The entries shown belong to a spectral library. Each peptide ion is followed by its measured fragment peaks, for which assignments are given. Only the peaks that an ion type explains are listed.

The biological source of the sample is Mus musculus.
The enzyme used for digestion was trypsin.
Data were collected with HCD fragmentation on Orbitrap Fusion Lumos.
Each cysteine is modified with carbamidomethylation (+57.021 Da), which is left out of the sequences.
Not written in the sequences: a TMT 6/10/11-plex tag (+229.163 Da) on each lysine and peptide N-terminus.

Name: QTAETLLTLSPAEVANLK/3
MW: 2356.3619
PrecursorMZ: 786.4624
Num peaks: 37
141.1020 110 internal-PA-CO
169.0969 226 internal-PA
187.1437 82 internal-TL-CO
197.1283 88 internal-TL-H2O
199.1803 250 internal-LL-CO
201.1232 102 internal-LS
215.1388 155 internal-TL
227.1751 107 internal-LL
230.1698 470 tag ion
298.1395 356 internal-PAE
358.2285 147 b1+
376.2756 999 y1+
385.1719 99 internal-SPAE
397.2080 113 internal-PAEV
459.2763 145 b2+
489.3597 275 y2+
530.3129 237 b3+
603.4028 432 y3+
659.3559 431 b4+
674.4396 623 y4+
742.3928 348 b5-H2O+
760.4035 959 b5+
773.5084 219 y5+
845.4925 84 a6+
855.4772 179 b6-H2O+
873.4874 753 b6+
874.4907 840 b6+ isotope
902.5496 134 y6+
903.5531 138 y6+ isotope
973.5865 95 y7+
986.5718 306 b7+
1053.6042 85 y8-NH3+
1054.6155 88 y8-NH3+ isotope
1069.6100 367 b8-H2O+
1087.6218 176 b8+
1088.6239 222 b8+ isotope
1157.6731 108 y9+
Conf.: 99%

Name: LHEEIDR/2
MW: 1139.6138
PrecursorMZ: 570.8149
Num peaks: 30
158.0924 87 y1-NH3+
175.1190 999 y1+
230.1703 633 tag ion
267.1091 84 internal-HE
273.1197 115 y2-NH3+
290.1461 48 y2+
315.2598 225 a1+
343.2547 348 b1+
369.7034 331 b4++
378.1409 46 internal-HEE-H2O
396.1520 65 internal-HEE
399.6916 101 y6++
403.2305 195 y3+
426.2455 38 b5++
452.3190 61 a2+
480.3140 287 b2+
483.7592 91 b6++
509.2366 54 internal-HEEI
532.2736 236 y4+
561.8096 84 parent-H2O++
581.3621 72 a3+
609.3566 319 b3+
661.3162 182 y5+
710.4048 122 a4+
738.3995 542 b4+
781.3483 52 y6-NH3+
798.3750 616 y6+
823.4901 47 a5+
851.4835 140 b5+
966.5095 578 b6+
Conf.: 99%

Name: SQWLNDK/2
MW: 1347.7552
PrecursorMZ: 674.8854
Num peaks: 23
230.1700 999 tag ion
289.2074 85 a1+
317.2022 205 b1+
376.2758 993 y1+
417.2661 112 a2+
427.2504 59 b2-H2O+
445.2609 350 b2+
491.3028 430 y2+
588.3194 42 y3-NH3+
603.3453 209 a3+
605.3455 322 y3+
631.3400 327 b3+
665.8804 78 parent-H2O++
666.3724 118 parent-NH3++
716.4285 73 a4+
718.4292 279 y4+
744.4241 238 b4+
858.4663 132 b5+
904.5081 253 y5+
956.4678 34 b6-NH3+
973.4930 425 b6+
1015.5392 69 y6-NH3+
1032.5670 64 y6+
Conf.: 99%

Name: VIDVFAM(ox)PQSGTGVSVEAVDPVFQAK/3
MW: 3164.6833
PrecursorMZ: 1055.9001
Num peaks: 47
120.0808 50 imm. F
159.1129 43 internal-VS-CO
169.1336 49 internal-PV-CO
187.1078 40 internal-VS
197.1285 52 internal-PV
198.1238 32 internal-PQ-CO
226.1187 179 internal-PQ
230.1702 170 tag ion
295.1403 52 internal-PQS-H2O
300.1561 25 internal-VEA
301.2440 52 a1+
312.1556 53 internal-VDP
313.1509 89 internal-PQS
316.1506 40 internal-SVE
329.2390 103 b1+
344.1971 24 internal-PVF
370.1725 22 internal-PQSG
376.2762 226 y1+
387.1878 23 internal-SVEA
442.3232 81 b2+
447.3133 281 y2+
459.7846 23 y6++
471.2203 46 internal-PQSGT
528.2420 36 internal-PQSGTG
557.3504 454 b3+
575.3719 222 y3+
628.4241 42 a4+
656.4185 450 b4+
722.4404 381 y4+
775.4917 125 a5+
803.4871 537 b5+
821.5090 48 y5+
846.5292 45 a6+
874.5237 868 b6+
901.5366 35 y6-NH3+
918.5612 999 y6+
957.5610 431 b7-CH4SO+
1021.5588 964 b7+
1033.5879 338 y7+
1132.6561 129 y8+
1182.6726 42 b9-CH4SO+
1203.6930 113 y9+
1246.6709 66 b9+
1314.7225 22 y10-H2O+
1332.7357 97 y10+
1431.8053 33 y11+
1518.8363 81 y12+
Conf.: 99%

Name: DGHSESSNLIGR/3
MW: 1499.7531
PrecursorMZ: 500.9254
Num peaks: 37
158.0922 125 y1-NH3+
175.1188 299 y1+
189.0867 143 internal-SE-CO
195.0874 75 internal-GH
215.1137 112 y2-NH3+
217.0816 121 internal-SE
230.1698 212 tag ion
232.1401 235 y2+
270.1423 906 b3++
304.6530 640 b4-H2O++
313.6583 515 b4++
345.1970 291 b1+
345.2244 296 y3+
369.1745 254 b5-H2O++
374.2238 122 a2+
378.1796 298 b5++
402.1982 104 internal-SSNL
402.2184 988 b2+
412.6903 185 b6-H2O++
421.6957 130 b6++
456.2064 71 b7-H2O++
458.3082 278 y4+
511.2824 488 a3+
513.2279 179 b8-H2O++
522.2333 97 b8++
539.2773 503 b3+
555.3254 81 y5-NH3+
572.3514 343 y5+
626.3092 106 b4+
659.3832 502 y6+
728.4039 74 y7-H2O+
746.4147 999 y7+
857.4448 127 y8-H2O+
858.4323 68 y8-NH3+
875.4575 390 y8+
944.4783 95 y9-H2O+
962.4885 436 y9+
Conf.: 99%

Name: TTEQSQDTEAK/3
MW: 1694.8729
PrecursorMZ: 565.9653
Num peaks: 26
198.0872 55 internal-QS-H2O
199.0712 77 internal-DT-H2O
216.0981 94 internal-QS
217.0821 72 internal-DT
230.1700 304 tag ion
331.2177 107 b1+
376.2759 664 y1+
404.2702 82 a2+
414.2558 109 b2-H2O+
432.2665 205 b2+
447.3131 999 y2+
533.3138 127 a3+
543.2976 100 b3-H2O+
558.3445 120 y3-H2O+
561.3088 875 b3+
576.3557 550 y3+
661.3729 147 a4+
677.4035 325 y4+
689.3671 610 b4+
748.4042 70 a5+
758.3885 119 b5-H2O+
774.4202 123 y5-H2O+
776.3988 215 b5+
792.4310 231 y5+
904.4569 143 b6+
1019.4885 93 b7+
Conf.: 99%